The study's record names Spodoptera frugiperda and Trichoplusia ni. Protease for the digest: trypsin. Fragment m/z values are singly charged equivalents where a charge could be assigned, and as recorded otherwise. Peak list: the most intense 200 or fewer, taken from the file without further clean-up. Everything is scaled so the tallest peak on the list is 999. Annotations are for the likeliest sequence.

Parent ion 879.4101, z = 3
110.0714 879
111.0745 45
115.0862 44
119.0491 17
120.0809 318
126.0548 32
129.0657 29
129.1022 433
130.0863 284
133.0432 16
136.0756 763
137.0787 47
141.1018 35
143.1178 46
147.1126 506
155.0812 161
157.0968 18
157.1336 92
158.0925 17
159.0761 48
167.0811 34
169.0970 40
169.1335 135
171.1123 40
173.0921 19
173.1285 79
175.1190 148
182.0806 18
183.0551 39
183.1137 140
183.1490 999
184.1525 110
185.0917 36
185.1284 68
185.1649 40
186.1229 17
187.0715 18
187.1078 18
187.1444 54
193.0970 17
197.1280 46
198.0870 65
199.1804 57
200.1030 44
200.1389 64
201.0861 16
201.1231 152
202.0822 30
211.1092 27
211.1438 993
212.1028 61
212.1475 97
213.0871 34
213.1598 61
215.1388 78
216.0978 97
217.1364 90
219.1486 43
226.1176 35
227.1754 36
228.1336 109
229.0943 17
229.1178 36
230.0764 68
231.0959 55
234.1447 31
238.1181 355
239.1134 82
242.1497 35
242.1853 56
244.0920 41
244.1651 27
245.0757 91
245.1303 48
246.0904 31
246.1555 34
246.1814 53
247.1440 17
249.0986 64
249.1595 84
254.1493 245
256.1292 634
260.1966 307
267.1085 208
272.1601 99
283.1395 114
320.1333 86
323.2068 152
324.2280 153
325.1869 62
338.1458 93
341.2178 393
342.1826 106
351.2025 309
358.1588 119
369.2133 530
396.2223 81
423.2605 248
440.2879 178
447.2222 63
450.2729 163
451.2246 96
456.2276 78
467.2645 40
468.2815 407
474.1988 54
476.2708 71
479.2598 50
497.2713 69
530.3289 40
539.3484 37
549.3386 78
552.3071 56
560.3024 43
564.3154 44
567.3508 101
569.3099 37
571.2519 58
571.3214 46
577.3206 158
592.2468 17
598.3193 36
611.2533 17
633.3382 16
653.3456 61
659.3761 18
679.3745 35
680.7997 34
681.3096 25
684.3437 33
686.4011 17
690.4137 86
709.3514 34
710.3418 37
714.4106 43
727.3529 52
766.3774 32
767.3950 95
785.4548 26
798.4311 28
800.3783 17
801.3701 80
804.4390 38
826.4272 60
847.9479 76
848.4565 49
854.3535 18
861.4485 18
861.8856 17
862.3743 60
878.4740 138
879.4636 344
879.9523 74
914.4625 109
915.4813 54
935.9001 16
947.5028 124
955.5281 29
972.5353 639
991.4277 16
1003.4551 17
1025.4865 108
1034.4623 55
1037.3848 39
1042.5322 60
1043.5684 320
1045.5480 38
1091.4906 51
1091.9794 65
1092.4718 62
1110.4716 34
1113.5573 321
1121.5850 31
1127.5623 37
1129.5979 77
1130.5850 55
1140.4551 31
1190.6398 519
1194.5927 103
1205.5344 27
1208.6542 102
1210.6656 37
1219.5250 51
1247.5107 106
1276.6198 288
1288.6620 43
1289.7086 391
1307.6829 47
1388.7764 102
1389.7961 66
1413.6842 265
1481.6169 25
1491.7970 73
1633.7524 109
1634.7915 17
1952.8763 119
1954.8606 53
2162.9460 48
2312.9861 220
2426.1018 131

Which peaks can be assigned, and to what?
imm(H) = 110.0714 | imm(H)+i = 111.0745 | imm(F) = 120.0809 | y_1-H2O = 129.1022 | y_1-NH3 = 130.0863 | imm(Y) = 136.0756 | imm(Y)+i = 137.0787 | y_1 = 147.1126 | a_2 = 183.1490 | a_2+i = 184.1525 | int NT-H2O = 198.0870 | int AQ = 200.1030 | int ND-CO = 202.0822 | b_2 = 211.1438 | b_2+i = 212.1475 | int TE-H2O = 213.0871 | int NT = 216.0978 | int LM-CO = 217.1364 | int ND = 230.0764 | int TE = 231.0959 | y_2-H2O = 242.1853 | int LM = 245.1303 | int MN = 246.0904 | y_2 = 260.1966 | b_3 = 324.2280 | int PLM = 342.1826 | y_3 = 423.2605 | int PLMN = 456.2276 | int LMND = 474.1988 | y_4 = 552.3071 | b_5 = 569.3099 | int PLMND = 571.2519 | y_5 = 653.3456 | b_12(2+) = 680.7997 | b_6 = 684.3437 | y_6 = 767.3950 | b_15(2+) = 861.8856 | y_7 = 914.4625 | b_9 = 1003.4551 | y_8-NH3 = 1025.4865 | y_17(2+) = 1034.4623 | y_8 = 1042.5322 | y_18(2+) = 1091.4906 | y_9 = 1113.5573 | b_11-H2O = 1205.5344 | y_10 = 1276.6198 | y_11 = 1413.6842 | y_13 = 1633.7524 | y_16 = 1952.8763 | y_19 = 2312.9861 | y_20 = 2426.1018

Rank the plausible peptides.
IPLMNDGFDGYHYAQFNTEYLK (very high)

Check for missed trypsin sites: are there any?
There are none.